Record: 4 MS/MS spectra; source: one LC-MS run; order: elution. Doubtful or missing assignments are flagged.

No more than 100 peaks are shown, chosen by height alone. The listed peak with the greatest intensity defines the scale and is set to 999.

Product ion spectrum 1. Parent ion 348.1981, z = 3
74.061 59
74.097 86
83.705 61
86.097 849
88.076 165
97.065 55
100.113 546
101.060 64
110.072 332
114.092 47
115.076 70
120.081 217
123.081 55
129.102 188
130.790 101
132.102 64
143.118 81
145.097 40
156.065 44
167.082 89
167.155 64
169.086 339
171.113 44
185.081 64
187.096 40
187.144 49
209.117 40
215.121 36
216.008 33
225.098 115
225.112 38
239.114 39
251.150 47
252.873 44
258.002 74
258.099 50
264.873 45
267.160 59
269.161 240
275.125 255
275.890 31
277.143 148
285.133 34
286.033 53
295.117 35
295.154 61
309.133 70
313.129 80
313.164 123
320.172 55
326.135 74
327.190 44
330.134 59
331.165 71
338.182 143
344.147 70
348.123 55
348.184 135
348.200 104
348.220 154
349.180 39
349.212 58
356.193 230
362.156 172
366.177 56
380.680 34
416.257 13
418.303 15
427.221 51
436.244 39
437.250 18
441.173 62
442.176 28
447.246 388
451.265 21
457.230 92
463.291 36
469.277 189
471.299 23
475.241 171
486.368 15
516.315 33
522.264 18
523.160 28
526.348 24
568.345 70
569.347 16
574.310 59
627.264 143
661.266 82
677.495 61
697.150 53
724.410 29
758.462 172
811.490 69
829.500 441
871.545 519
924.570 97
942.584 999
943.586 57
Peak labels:
132.102 y1
269.161 y2
356.193 y3
469.277 y4
568.345 y5
275.125 b2
362.156 b3
475.241 b4
574.310 b5
114.092 y1-H2O
251.150 y2-H2O
338.182 y3-H2O
451.265 y4-H2O
344.147 b3-H2O
457.230 b4-H2O
447.246 a4
348.200 p^3
437.250 internal-HSLV
86.097 imm(L/I)
110.072 imm(H)
569.347 y5+i
Possible sequences:
1) HHSLVLSHL (fairly high, 95%)
Chemical formula: C47H75N15O12; Bonds covered: 7 of 8; Taxon: Homo sapiens

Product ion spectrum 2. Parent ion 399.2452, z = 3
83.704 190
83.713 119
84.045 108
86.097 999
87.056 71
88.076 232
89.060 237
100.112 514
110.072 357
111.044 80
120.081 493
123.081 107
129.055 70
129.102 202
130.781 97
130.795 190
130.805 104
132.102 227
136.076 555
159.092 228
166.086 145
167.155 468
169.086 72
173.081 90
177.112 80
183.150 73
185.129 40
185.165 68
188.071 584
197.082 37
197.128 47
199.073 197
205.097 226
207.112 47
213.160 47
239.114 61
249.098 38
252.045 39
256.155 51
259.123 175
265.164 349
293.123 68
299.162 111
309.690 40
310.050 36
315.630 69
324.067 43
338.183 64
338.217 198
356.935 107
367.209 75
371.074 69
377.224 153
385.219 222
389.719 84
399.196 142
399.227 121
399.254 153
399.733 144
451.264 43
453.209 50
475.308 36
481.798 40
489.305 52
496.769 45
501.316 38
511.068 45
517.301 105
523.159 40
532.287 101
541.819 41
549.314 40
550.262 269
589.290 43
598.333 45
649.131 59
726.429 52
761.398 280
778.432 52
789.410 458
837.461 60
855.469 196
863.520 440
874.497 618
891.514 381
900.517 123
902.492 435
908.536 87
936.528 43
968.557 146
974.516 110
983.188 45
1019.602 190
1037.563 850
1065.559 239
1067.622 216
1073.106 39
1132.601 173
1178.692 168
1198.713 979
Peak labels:
132.102 y1
598.333 y4
726.429 y5
855.469 y6
968.557 y7
1067.622 y8
837.461 y6-H2O
84.045 imm(E-H2O)
86.097 imm(L/I)
120.081 imm(F)
136.076 imm(Y)
Possible sequences:
1) KVIEKRYFL (high, 98%)
Chemical formula: C58H94N14O13; Bonds covered: 6 of 8; Taxon: Homo sapiens

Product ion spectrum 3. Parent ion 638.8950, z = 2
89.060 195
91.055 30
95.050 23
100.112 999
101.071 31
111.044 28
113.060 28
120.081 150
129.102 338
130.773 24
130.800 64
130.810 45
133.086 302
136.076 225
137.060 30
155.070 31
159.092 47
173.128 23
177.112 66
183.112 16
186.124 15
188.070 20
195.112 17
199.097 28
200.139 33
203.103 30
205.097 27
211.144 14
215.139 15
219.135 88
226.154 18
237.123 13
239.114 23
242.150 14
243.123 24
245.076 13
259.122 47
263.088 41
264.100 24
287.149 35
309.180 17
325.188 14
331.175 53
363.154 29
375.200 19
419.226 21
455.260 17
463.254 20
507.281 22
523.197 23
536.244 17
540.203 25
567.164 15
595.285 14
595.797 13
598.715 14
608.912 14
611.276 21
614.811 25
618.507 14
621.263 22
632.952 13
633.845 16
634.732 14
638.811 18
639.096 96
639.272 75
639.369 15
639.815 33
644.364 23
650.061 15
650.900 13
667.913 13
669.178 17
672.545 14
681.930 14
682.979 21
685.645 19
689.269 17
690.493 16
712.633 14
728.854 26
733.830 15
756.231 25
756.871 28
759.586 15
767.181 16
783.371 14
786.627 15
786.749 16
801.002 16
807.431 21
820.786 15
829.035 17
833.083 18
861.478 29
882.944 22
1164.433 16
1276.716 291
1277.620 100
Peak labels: no ion series assigned
Possible sequences: none found

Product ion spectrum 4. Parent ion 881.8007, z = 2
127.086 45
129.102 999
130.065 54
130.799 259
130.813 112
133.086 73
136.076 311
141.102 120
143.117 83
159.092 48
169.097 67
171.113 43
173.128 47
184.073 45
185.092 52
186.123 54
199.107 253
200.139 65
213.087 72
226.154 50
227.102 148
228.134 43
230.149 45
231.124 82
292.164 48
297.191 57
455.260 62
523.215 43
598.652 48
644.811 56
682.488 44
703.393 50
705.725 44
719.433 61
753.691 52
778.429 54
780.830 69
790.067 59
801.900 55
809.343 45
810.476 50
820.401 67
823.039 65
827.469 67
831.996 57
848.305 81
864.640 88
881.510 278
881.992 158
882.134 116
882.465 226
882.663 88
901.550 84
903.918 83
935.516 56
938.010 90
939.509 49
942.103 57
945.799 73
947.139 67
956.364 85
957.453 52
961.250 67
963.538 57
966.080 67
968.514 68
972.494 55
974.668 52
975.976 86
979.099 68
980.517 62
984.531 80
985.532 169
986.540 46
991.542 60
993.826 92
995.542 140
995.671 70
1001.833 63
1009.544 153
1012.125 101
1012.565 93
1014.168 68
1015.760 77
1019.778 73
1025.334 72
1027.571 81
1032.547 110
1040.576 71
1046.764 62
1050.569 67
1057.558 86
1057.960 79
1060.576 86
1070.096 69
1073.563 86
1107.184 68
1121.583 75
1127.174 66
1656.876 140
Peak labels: no ion series assigned
Possible sequences: none found

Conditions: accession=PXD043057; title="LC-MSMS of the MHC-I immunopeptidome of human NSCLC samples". The origin of the sample is Homo sapiens. No protease was added before measurement. Instrument | orbitrap.